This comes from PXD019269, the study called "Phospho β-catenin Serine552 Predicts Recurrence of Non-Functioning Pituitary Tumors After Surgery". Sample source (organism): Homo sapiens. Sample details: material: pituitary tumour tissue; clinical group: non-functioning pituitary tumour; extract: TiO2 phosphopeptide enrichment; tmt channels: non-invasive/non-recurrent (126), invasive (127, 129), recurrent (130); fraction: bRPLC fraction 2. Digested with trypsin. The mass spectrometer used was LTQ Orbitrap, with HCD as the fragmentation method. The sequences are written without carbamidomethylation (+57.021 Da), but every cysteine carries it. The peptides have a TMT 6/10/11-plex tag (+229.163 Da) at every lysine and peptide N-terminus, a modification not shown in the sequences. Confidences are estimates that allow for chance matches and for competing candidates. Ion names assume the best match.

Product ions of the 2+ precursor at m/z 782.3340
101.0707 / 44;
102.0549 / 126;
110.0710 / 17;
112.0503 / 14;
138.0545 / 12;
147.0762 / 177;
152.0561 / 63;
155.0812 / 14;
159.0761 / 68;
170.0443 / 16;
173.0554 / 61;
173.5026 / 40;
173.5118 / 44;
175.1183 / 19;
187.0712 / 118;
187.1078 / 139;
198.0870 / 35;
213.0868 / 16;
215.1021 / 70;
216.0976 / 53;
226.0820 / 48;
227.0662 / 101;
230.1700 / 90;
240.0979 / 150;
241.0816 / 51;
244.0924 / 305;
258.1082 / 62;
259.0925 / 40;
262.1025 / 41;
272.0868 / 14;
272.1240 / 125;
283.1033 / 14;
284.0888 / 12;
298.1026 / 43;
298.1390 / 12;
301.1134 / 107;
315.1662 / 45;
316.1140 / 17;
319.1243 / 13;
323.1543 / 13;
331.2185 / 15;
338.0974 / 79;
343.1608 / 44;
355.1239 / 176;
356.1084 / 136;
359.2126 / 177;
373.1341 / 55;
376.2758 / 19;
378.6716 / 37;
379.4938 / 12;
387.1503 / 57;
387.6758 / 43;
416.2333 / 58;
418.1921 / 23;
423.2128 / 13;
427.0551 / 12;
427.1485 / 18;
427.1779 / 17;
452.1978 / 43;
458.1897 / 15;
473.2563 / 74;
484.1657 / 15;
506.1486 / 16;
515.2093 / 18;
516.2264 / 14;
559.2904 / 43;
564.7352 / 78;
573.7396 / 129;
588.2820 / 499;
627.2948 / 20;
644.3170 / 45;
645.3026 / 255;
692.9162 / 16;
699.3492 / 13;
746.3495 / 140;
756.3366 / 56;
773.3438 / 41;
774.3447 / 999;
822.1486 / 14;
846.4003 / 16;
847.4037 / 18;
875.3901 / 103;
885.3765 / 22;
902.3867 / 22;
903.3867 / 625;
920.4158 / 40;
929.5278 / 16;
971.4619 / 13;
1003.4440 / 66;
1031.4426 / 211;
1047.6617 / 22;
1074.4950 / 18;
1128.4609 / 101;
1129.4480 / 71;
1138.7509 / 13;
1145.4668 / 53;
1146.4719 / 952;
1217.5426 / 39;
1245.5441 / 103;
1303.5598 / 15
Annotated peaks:
* 147.08 = y2+
* 262.10 = y3+
* 319.12 = y4+
* 418.19 = y5+
* 359.21 = b1+
* 416.23 = b2+
* 473.26 = b3+
* 588.28 = b4+
* 645.30 = b5+
* 774.34 = b6+
* 903.39 = b7+
* 1031.44 = b8+
* 1146.47 = b9+
* 1245.54 = b10+
* 244.09 = y3-H2O+
* 301.11 = y4-H2O+
* 515.21 = y6-H2O+
* 627.29 = b5-H2O+
* 756.34 = b6-H2O+
* 885.38 = b7-H2O+
* 1128.46 = b9-H2O+
* 1129.45 = b9-NH3+
* 331.22 = a1+
* 746.35 = a6+
* 875.39 = a7+
* 1003.44 = a8+
* 1217.54 = a10+
* 159.08 = int GE-CO
* 173.06 = int GD
* 187.07 = int GE
* 187.11 = int DV-CO
* 215.10 = int DV
* 240.10 = int EQ-H2O
* 241.08 = int EE-H2O
* 258.11 = int EQ
* 259.09 = int EE
* 272.12 = int DVG
* 298.10 = int GEE-H2O
* 316.11 = int GEE
* 343.16 = int QDV
* 355.12 = int EQD-H2O
* 373.13 = int EQD
* 387.15 = int EEQ
* 101.07 = imm(Q)
* 102.05 = imm(E)
* 230.17 = cleaved tag
Potential peptides:
* EGGDGEEQDVGDAG 99%
Mods: only the fixed ones
Matched intensity: 80%
Backbone bonds with an ion: 12 of 13
From protein: Leucine-rich repeat-containing protein 47 (LRRC47, Q8N1G4)
Location: 292-305
Species: Homo sapiens
Measured neutral mass: 1562.653 Da
Peptide ends: one end was not made by the enzyme
Order not fixed by the main ion series: A13-G14